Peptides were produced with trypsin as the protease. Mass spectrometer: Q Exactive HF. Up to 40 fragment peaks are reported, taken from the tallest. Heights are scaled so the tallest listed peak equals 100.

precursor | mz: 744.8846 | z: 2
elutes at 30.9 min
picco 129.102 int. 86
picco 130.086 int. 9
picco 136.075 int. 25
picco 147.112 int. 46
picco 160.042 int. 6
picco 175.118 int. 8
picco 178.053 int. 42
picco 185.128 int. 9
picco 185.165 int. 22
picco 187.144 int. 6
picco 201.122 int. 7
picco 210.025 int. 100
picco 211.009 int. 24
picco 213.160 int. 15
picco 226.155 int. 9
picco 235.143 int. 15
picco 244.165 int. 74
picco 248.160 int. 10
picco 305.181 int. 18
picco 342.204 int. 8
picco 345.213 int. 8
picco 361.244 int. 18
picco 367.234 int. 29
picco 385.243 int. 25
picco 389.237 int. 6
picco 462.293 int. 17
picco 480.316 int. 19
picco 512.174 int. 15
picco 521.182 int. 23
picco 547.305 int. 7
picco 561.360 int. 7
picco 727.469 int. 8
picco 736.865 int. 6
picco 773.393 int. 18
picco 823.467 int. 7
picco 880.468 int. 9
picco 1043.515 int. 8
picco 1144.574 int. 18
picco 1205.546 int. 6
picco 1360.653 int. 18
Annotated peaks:
147.112	y1 +K
244.165	y2 +P
345.213	y3 +T
547.305	y5 +TT
823.467	y7 +YI
880.468	y8 +G
1360.653	y12
1043.515	b9
1144.574	b10 +T
129.102	y1-H2O
130.086	y1-NH3
226.155	y2-H2O
136.075	Y immonium
Match: KSETYGYITTTPK (firm)
Modifications: none
Chemical formula: C67H105N15O23
Precursor error: +2.6 ppm
Measured neutral mass: 1487.755 Da